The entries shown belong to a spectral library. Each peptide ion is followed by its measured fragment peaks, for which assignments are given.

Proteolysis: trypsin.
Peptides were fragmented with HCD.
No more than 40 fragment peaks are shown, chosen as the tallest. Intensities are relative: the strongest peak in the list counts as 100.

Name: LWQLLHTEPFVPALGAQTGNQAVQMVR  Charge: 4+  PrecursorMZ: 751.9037
217.134,19% internal PF-28; 245.129,22% internal PF; 272.176,28% a2
274.188,22% y2; 282.182,29% internal PAL; 300.171,37% b2
339.203,25% internal PALG; 344.197,14% internal PFV; 382.246,16%
405.228,42% y3; 410.243,25% internal PALGA; 428.228,24% b3
533.288,98% y4; 538.299,32% internal PALGAQ; 541.317,15% b4
559.805,35% b9^2; 619.346,13%; 632.356,97% y5
682.873,21% b11^2; 703.393,100% y6; 705.387,18%
741.487,22%; 791.457,22% b6; 811.926,15% y16-18^2
812.424,22% y16-17^2; 819.439,15%; 820.933,36% y16^2
831.453,38% y7; 892.501,23% b7; 938.494,16%
945.496,30% y8; 1002.516,89% y9; 1021.548,77% b8
1086.543,22% y10-17; 1103.565,71% y10; 1214.594,14% y11-17
1231.625,28% y11; 1265.671,73% b10; 1359.681,31% y13
1364.738,81% b11
How sure: 99%

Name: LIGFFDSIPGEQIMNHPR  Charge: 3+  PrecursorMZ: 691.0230
147.113,17%; 173.129,20% internal SI-28; 175.119,20% y1
177.103,12%; 183.149,33% internal IP-28; 187.144,14%
199.181,52% a2; 201.124,24% internal SI; 211.145,15% internal IP
213.160,10%; 215.139,12%; 227.103,10%
227.175,23% b2; 229.118,11%; 232.141,11%
235.144,22%; 261.157,12%; 263.103,13% internal FD
272.172,17% y2; 284.125,11% internal PGE; 284.197,12% b3
293.113,14%; 332.128,11% internal FDS-18; 350.136,13% internal FDS
418.203,13%; 447.235,14%; 547.279,11%
584.295,14%; 589.792,38% y10^2; 654.316,18% y5
717.382,18%; 767.408,10% y6; 788.426,14%
835.390,36%; 895.449,11% y7; 906.458,18%
1081.537,13%; 1123.579,10%; 1178.575,100% y10
1180.557,23%
How sure: 99%